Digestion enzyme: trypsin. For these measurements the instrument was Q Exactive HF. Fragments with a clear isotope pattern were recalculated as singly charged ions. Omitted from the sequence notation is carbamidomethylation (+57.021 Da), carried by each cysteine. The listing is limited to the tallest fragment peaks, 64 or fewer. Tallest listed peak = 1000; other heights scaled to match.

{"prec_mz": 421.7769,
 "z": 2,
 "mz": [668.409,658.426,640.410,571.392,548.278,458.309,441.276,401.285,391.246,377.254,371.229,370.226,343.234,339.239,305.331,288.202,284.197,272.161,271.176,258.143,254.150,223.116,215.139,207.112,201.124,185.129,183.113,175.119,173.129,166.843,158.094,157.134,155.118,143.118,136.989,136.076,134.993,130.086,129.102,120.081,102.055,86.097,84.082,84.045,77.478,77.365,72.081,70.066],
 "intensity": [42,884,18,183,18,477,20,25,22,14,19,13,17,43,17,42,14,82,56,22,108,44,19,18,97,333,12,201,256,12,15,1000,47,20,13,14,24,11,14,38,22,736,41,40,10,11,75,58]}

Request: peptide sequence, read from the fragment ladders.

Taking the precursor at m/z 421.7769 with its charge of 2+, we get a neutral mass of 841.539 Da.

Reading the y ions from the C-terminus, with water plus a proton (19.018) as the start:
y1 175.119: +156.101 = R
y2 288.202: +113.083 = L/I
y3 401.285: +113.083 = L/I
y4 458.309: +57.024 = G
y5 571.392: +113.083 = L/I
y6 658.426: +87.034 = S
Step from the last y ion to MH+: 184.12 = perhaps A + L/I (order unknown)

b ladder, starting at 1.007 for a proton, read from the N-terminus:
b2 185.129: +184.122 = perhaps A + L/I (order unknown)
b3 272.161: +87.032 = S

These steps get as far as [184.122 Da]SLGLLR, leaving the gaps open. Any L could be I.

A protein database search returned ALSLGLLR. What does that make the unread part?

184.122 = AL (calculated 184.121)
The whole peptide comes to 841.539 Da, against 841.539 measured.

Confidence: confident
Interpreted peaks:
mz,ion
175.119,y1
288.202,y2
401.285,y3
458.309,y4
571.392,y5
658.426,y6
185.129,b2
272.161,b3
158.094,y1-NH3
271.176,y2-NH3
640.410,y6-H2O
377.254,y7-H2O(2+)
254.150,b3-H2O
157.134,a2
173.129,internal-LS-CO
183.113,internal-LS-H2O
201.124,internal-LS
258.143,internal-SLG
284.197,internal-LGL
371.229,internal-LSLG
86.097,immonium L/I